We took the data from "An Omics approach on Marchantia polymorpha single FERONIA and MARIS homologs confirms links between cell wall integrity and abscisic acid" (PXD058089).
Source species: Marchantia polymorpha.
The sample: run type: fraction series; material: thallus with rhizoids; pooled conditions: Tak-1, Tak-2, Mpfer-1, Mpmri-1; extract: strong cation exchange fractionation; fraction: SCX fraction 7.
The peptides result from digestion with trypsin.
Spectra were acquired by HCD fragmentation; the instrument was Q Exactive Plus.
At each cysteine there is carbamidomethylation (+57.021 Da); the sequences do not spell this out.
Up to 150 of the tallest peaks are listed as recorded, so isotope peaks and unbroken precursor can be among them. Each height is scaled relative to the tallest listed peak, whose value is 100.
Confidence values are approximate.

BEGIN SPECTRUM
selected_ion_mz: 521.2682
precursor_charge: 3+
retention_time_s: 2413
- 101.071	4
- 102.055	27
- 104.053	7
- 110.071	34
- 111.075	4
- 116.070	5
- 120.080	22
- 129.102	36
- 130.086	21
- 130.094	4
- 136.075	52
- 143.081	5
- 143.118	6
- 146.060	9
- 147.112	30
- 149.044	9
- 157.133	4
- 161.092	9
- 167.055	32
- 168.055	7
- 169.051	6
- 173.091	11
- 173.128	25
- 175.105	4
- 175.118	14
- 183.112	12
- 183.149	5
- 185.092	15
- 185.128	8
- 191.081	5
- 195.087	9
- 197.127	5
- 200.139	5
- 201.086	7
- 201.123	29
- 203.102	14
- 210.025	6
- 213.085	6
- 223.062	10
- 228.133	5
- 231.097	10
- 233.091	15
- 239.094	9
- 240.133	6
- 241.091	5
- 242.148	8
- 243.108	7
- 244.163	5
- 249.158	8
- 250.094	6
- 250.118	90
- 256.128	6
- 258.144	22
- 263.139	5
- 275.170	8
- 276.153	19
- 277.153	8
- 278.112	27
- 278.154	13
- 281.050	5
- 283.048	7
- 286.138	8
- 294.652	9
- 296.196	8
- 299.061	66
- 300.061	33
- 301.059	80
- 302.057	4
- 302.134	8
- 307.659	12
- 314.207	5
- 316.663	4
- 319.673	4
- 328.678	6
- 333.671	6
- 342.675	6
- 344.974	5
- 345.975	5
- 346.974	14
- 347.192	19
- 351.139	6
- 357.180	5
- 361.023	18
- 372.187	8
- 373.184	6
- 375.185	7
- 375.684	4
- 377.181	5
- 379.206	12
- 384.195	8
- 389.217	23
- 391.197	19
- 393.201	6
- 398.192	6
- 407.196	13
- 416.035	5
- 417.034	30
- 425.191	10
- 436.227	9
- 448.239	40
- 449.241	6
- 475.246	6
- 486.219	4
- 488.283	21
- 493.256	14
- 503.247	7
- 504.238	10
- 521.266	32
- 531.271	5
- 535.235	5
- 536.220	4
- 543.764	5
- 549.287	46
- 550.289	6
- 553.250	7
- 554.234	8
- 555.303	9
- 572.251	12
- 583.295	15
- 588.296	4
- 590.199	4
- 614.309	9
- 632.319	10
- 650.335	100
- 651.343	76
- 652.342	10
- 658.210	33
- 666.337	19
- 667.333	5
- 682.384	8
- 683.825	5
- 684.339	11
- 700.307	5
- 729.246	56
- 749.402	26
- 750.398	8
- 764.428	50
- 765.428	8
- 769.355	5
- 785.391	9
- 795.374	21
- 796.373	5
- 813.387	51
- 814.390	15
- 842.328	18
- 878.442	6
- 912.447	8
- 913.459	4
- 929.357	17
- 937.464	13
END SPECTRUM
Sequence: IQHGFTEVTTTAEK (confidence 0.99)
Modified residues: none; Elemental formula: C68H108N18O24; Precursor mass error: +2.8 ppm; Bonds covered: 12 of 13; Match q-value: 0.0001; Order not shown by the fragments: I1-Q2
Identified fragments:
  147.112 y1
  276.153 y2
  347.192 y3
  448.239 y4
  549.287 y5
  650.335 y6
  749.402 y7
  878.442 y8
  242.148 b2
  379.206 b3
  436.227 b4
  583.295 b5
  684.339 b6
  342.675 b6^2
  813.387 b7
  407.196 b7^2
  912.447 b8
  129.102 y1-18
  130.086 y1-17
  258.144 y2-18
  531.271 y5-18
  632.319 y6-18
  316.663 y6-18^2
  666.337 b6-18
  333.671 b6-18^2
  795.374 b7-18
  398.192 b7-18^2
  555.303 a5
  785.391 a7
  521.266 precursor^3
  302.134 TAE internal
  375.185 TTTA internal
  101.071 immonium Q
  102.055 immonium E
  110.071 immonium H
  120.080 immonium F
  111.075 immonium H 13C
  449.241 y4 13C
  550.289 y5 13C
  651.343 y6 13C
  652.342 y6 13C2
  750.398 y7 13C
  796.373 b7-18 13C
  814.390 b7 13C